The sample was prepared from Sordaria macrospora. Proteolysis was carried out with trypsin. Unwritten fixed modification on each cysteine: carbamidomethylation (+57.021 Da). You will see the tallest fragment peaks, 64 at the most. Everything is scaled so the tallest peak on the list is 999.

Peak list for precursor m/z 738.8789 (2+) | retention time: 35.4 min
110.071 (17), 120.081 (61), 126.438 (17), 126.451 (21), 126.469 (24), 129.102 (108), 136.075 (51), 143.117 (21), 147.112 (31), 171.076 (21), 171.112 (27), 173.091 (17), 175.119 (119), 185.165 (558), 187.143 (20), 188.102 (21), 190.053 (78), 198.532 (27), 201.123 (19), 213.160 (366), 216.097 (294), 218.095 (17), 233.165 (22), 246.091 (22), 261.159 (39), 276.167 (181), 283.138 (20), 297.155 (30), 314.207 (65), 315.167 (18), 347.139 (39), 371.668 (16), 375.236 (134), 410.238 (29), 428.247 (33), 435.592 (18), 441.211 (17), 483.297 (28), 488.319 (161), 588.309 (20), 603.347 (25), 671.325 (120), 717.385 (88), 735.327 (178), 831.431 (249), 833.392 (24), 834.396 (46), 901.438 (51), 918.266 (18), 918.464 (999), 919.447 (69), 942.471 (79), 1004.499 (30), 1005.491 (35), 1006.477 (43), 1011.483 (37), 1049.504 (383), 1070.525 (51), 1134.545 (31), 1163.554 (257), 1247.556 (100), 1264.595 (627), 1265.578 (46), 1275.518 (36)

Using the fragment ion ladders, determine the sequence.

With m/z 738.8789 and charge 2+, the precursor has a neutral mass of 1475.743 Da.

y series, read from the C-terminus, beginning at water plus a proton (19.018):
y1 175.119: +156.101 = R
y2 276.167: +101.048 = T
y3 375.236: +99.069 = V
y4 488.319: +113.083 = L/I
y5 603.347: +115.028 = D
y6 717.385: +114.038 = N
y7 831.431: +114.046 = N
y8 918.464: +87.033 = S
y9 1049.504: +131.040 = M
y10 1163.554: +114.050 = N
y11 1264.595: +101.041 = T
Difference between MH+ and the last y ion: 212.16 = a gap (could be L/I + V, in either order)

The b series is read from the N-terminus and starts from a proton (1.007):
b2 213.160: +212.153 = a gap (could be L/I + V, in either order)
b3 314.207: +101.047 = T
b4 428.247: +114.040 = N

That gives {212.153}TNMSNNDLVTR; these steps do not settle the rest. Leu and Ile weigh the same, so both are written L.

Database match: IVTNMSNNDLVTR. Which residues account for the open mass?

The gap of 212.153 is IV, calculated 212.152.
Whole peptide: calculated 1475.740 Da, measured 1475.743.

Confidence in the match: very strong
What each peak is: 918.46 y8, 1264.60 y11, 185.17 a2, 1049.50 y9, 213.16 b2, 216.10 int TN, 1163.55 y10, 831.43 y7, 276.17 y2, 488.32 y4, 375.24 y3, 175.12 y1, 717.39 y6, 314.21 b3, 901.44 y8-NH3, 347.14 int TNM, 428.25 b4, 297.16 int VTN-H2O, 410.24 b4-H2O, 603.35 y5, 246.09 int NM, 188.10 int TN-CO, 201.12 int VT, 315.17 int VTN, 218.10 int NM-CO